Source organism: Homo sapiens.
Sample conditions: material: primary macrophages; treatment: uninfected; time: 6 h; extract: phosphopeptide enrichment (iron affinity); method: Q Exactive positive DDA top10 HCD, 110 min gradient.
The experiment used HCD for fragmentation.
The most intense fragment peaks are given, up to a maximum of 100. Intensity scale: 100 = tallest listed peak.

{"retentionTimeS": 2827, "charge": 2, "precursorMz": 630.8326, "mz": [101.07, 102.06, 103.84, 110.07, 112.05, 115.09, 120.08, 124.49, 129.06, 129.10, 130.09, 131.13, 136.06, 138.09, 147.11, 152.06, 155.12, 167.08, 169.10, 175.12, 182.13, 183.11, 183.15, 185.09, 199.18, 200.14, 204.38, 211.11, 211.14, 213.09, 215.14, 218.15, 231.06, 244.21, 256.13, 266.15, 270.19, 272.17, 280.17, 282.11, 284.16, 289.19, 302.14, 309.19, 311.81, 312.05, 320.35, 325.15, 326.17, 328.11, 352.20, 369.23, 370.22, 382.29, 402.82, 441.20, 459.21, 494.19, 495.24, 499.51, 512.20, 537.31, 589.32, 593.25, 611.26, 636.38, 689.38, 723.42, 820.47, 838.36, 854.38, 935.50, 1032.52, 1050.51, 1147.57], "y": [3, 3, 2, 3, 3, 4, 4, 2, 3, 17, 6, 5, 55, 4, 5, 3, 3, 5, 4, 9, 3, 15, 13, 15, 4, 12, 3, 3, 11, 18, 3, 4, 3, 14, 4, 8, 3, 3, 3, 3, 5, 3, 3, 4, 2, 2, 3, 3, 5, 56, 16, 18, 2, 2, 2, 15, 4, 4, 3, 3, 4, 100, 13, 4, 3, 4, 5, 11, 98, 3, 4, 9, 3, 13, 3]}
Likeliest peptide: LPDDPSVPAPPR
Est. probability: 99%
Alternative assignments: n/a
Modifications: none
Formula: C56H89N15O18
Calculated mass: 1259.6510 Da
Error: -0.3 ppm
Share of listed intensity explained: 63%
Backbone bonds with an ion: 10 of 11
From protein: Myoferlin (MYOF, Q9NZM1)
Position in protein: 1529-1540
Measured neutral mass: 1259.651 Da
Marked peaks: 537.31 is y5, 820.47 is y8, 328.11 is internal PDD, 213.09 is internal PD, 369.23 is y3, 352.20 is y3-NH3, 185.09 is internal PS, 441.20 is b4, 183.15 is a2, 1050.51 is y10, 211.14 is b2, 723.42 is y7, 175.12 is y1, 935.50 is y9, 266.15 is internal PAP, 167.08 is internal PS-H2O, 326.17 is b3, 284.16 is internal PSV, 169.10 is internal PA, 636.38 is y6, 512.20 is internal PDDPS, 1147.57 is y11, 1032.52 is y10-H2O, 272.17 is y2, 231.06 is internal DD